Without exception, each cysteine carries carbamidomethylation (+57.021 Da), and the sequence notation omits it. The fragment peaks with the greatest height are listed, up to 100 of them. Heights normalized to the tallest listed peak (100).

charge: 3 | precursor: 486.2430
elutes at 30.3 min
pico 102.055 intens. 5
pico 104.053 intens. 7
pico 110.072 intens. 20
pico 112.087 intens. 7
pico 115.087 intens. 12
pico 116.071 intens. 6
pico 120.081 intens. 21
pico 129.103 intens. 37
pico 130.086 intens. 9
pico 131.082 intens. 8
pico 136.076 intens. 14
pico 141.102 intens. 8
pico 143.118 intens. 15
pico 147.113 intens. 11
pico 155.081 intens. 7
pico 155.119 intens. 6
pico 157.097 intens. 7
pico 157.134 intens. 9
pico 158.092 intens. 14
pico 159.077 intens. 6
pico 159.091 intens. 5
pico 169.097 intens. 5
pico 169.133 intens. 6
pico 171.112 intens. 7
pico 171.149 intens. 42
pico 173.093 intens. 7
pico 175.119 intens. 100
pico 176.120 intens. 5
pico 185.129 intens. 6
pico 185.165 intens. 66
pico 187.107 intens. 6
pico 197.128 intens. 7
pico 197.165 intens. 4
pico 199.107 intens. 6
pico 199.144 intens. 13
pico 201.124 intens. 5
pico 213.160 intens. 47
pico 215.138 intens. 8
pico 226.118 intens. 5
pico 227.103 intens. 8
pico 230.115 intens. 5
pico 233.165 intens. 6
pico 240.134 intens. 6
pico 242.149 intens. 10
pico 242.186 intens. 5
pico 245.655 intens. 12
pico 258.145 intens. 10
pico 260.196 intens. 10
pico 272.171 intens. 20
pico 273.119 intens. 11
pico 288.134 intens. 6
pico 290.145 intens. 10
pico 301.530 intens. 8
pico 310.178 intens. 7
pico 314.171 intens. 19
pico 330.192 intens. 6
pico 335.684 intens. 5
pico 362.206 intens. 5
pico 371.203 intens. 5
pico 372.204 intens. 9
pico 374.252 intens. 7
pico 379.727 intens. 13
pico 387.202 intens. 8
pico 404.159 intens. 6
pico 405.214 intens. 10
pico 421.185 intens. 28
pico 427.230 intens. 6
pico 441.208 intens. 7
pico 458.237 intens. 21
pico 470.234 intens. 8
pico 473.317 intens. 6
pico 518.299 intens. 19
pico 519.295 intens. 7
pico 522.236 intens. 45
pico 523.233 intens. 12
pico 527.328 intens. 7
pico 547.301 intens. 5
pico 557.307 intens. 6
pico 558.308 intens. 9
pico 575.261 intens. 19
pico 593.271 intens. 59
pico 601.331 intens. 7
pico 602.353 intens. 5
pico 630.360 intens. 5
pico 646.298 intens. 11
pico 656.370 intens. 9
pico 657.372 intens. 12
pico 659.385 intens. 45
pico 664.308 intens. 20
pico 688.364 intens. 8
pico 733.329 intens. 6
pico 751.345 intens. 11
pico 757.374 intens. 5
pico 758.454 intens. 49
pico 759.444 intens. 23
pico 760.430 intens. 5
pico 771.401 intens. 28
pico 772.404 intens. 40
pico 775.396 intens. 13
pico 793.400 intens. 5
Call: KEFITSSAATMDR - 0.99
Modified residues: none
Mass error: +3.0 ppm
Intensity explained: 36%
Backbone bonds with an ion: 11 of 12
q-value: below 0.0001
Stretches of unproven order: K1-E2
Fragment annotation: 175.119: y1+ | 290.145: y2+ | 421.185: y3+ | 522.236: y4+ | 593.271: y5+ | 664.308: y6+ | 751.345: y7+ | 258.145: b2+ | 405.214: b3+ | 518.299: b4+ | 310.178: b5++ | 793.400: b7+ | 158.092: y1-NH3+ | 273.119: y2-NH3+ | 404.159: y3-NH3+ | 575.261: y5-H2O+ | 288.134: y5-H2O++ | 646.298: y6-H2O+ | 733.329: y7-H2O+ | 240.134: b2-H2O+ | 387.202: b3-H2O+ | 601.331: b5-H2O+ | 688.364: b6-H2O+ | 775.396: b7-H2O+ | 230.115: int(SAA) | 362.206: int(FIT) | 102.055: Imm-E | 104.053: Imm-M | 112.087: Imm-R-NH3 | 120.081: Imm-F

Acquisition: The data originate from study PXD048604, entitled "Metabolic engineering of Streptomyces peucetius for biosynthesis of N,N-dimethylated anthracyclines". The sample was prepared from Streptomyces peucetius subsp. caesius. Proteolysis: trypsin. Instrument: Q Exactive HF, HCD.